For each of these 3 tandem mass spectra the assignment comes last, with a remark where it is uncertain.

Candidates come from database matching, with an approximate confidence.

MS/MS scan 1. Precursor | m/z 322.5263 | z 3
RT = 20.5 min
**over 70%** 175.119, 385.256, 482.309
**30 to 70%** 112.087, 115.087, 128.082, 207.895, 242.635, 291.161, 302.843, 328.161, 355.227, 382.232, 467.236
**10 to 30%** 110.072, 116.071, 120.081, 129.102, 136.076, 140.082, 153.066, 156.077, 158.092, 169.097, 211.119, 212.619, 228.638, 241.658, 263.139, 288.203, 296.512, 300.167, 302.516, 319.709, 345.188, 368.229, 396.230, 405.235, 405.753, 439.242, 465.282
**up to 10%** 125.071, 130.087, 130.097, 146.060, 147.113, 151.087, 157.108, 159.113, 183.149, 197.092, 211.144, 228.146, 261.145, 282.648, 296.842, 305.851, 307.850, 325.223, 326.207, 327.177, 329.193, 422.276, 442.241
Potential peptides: {"RRHMPLR": "probable, 90%"}
Assignments: 175.119: y1; 288.203: y2; 385.256: y3; 327.177: y5 2+; 405.235: y6 2+; 157.108: b2 2+; 291.161: b4 2+; 396.230: b6 2+; 158.092: y1-NH3; 368.229: y3-NH3; 282.648: b4-NH3 2+; 422.276: a3; 110.072: immonium H; 112.087: immonium R-NH3

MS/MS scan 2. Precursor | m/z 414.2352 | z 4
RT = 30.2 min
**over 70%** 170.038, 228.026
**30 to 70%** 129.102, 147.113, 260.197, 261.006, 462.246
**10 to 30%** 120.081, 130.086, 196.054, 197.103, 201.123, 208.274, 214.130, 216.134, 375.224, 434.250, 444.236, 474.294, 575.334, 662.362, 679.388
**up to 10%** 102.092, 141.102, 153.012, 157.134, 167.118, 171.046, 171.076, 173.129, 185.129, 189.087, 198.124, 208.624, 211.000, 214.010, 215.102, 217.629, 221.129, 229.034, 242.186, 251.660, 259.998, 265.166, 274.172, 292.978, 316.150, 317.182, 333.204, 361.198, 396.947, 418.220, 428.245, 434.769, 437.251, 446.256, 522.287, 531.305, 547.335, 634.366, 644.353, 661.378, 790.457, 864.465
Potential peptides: {"GRFTISKTSTTVDLK": "secure, 99%"}
Assignments: 147.113: y1; 260.197: y2; 375.224: y3; 474.294: y4; 864.465: y8; 214.130: b2; 361.198: b3; 462.246: b4; 575.334: b5; 662.362: b6; 790.457: b7; 446.256: b8 2+; 129.102: y1-H2O; 130.086: y1-NH3; 242.186: y2-H2O; 197.103: b2-NH3; 444.236: b4-H2O; 644.353: b6-H2O; 437.251: b8-H2O 2+; 333.204: a3; 434.250: a4; 547.335: a5; 634.366: a6; 316.150: internal-TVD; 317.182: internal-SKT; 120.081: immonium F

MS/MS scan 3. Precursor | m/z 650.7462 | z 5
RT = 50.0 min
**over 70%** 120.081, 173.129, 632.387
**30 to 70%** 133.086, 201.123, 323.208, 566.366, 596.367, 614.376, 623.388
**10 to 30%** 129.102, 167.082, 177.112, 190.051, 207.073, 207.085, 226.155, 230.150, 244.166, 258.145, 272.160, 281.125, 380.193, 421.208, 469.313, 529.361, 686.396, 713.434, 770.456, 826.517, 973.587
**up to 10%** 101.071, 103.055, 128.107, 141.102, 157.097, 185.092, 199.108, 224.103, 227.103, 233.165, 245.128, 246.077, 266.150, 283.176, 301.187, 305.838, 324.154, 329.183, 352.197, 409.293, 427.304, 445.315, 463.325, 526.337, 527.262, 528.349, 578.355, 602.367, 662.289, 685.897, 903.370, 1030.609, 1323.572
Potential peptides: unidentified

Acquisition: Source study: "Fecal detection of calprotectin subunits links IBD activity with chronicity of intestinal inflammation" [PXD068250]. The sample was taken from Homo sapiens. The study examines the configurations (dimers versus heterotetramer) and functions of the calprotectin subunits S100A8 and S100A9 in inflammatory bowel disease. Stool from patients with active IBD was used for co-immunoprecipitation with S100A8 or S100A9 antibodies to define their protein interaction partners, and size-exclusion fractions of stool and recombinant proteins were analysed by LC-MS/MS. Digestion enzyme: trypsin. Acquisition: HCD on Orbitrap Eclipse.